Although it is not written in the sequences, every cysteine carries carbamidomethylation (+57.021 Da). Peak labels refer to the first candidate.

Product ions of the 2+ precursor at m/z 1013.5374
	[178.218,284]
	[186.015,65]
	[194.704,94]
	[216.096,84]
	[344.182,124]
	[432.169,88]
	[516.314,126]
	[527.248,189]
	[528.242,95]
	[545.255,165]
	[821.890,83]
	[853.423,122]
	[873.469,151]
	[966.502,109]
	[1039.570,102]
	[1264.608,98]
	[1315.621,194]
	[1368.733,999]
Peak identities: 216.096 -> NT internal, 344.182 -> TEL internal, 516.314 -> y4, 527.248 -> b5-H2O, 545.255 -> b5, 873.469 -> y7, 1368.733 -> y12
Assignment: ISNTELPGDILDELLQQK (confidence 60%)

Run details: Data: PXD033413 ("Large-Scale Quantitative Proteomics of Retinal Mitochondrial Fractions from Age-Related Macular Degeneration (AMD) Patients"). This one is from Homo sapiens. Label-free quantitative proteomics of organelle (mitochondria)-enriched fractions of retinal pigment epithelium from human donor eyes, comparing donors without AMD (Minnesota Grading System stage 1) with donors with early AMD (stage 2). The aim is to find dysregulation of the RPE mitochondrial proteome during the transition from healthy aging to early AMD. Sample details: material: retinal pigment epithelium, organelle-enriched fraction; clinical group: no AMD (Minnesota Grading System stage 1). Enzyme used for proteolysis: trypsin. The instrument used was Orbitrap Fusion Lumos.